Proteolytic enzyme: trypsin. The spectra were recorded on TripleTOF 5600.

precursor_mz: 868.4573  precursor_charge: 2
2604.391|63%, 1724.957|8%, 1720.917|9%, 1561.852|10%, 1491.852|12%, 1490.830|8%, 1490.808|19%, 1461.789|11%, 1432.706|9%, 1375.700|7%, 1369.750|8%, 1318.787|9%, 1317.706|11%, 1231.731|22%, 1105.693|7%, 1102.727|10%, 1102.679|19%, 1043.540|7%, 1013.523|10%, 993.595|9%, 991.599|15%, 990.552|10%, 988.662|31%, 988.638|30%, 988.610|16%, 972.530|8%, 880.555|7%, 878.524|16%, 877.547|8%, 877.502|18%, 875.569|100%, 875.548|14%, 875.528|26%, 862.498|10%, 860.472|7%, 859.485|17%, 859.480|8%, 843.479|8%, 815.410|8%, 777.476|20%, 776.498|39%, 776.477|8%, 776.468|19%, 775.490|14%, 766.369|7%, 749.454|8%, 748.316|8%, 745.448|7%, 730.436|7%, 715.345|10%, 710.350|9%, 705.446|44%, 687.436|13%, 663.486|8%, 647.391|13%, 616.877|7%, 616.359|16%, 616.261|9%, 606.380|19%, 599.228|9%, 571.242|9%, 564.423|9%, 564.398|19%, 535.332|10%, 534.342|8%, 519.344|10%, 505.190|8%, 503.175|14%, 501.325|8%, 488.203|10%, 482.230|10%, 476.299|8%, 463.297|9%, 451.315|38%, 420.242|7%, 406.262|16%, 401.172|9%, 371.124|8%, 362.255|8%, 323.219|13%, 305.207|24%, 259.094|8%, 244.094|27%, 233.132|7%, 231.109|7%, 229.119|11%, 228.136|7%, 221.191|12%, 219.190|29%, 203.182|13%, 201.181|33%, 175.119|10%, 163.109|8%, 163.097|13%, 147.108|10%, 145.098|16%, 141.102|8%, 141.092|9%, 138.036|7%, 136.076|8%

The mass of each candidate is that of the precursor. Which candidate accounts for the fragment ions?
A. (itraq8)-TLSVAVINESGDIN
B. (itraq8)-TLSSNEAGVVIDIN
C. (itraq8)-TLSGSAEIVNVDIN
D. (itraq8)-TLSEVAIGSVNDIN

A, i.e. (itraq8)-TLSVAVINESGDIN. Count of matched b and y ions: 11 for A, 5 for B, 4 for C and 4 for D.

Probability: 99%
Fragment assignments:
m/z 748.316: y7+
m/z 406.262: b1+ +(itraq8)-T
m/z 519.344: b2+ +L
m/z 606.380: b3+ +S
m/z 705.446: b4+ +V
m/z 776.477: b5+ +A
m/z 875.548: b6+ +V
m/z 988.638: b7+ +I
m/z 1102.679: b8+ +N
m/z 1231.731: b9+ +E
m/z 1490.808: b12+ +SGD
m/z 228.136: y2-H2O+
m/z 229.119: y2-NH3+
m/z 401.172: y4-NH3+
m/z 488.203: y5-NH3+
m/z 616.261: y6-H2O+
m/z 687.436: b4-H2O+
m/z 859.480: p-H2O++